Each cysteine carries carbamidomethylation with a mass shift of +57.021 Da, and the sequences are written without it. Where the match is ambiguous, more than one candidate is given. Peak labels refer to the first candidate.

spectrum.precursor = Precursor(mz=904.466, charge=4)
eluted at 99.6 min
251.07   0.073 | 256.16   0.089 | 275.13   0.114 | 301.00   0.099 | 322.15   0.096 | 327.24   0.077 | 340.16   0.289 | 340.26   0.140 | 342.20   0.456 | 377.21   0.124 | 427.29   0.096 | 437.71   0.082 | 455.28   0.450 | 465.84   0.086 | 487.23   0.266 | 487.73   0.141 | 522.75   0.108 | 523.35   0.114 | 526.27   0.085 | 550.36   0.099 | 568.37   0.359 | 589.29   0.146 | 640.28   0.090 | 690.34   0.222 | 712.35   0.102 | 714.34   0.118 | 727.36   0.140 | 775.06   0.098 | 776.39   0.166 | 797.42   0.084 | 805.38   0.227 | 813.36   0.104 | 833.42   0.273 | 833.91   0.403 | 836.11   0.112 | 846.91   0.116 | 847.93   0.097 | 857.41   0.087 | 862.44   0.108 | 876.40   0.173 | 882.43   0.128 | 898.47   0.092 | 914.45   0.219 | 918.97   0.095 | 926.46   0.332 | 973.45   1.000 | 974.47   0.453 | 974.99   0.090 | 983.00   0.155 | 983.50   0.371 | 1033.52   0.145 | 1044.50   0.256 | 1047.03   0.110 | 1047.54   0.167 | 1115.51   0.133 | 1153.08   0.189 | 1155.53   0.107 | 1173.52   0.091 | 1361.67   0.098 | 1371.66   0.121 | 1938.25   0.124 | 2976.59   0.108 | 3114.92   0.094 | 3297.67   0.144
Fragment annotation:
  340.26 LLL internal
  342.20 b3+
  377.21 y3+
  427.29 a4+
  455.28 b4+
  487.23 y9++
  522.75 y10++
  550.36 b5-H2O+
  568.37 b5+
  589.29 y5+
  690.34 y6+
  805.38 y7+
  876.40 y8+
  973.45 y9+
  1044.50 y10+
  1155.53 y11-NH3+
Best hit: LLDLLLPPPPPRPGFFDTAGDAAAQAPADTPDTTR (90%)
PTMs: none
Formula: C163H252N42O51
Calculated mass: 3613.8417 Da
Explained intensity: 38%
Cleavages seen: 10 of 34
Protein: ATP-dependent protease ATPase subunit HslU (hslU, A0A0K2G716)
Taxon: Nitrospira moscoviensis
Neutral mass: 3613.835 Da

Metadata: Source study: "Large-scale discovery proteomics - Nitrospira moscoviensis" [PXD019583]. The sample comes from Nitrospira moscoviensis. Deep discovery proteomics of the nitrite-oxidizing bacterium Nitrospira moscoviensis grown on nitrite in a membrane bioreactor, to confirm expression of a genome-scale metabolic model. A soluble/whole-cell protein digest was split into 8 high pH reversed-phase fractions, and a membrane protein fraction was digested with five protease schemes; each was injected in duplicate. Digested with trypsin. Mass spectrometer: Q Exactive.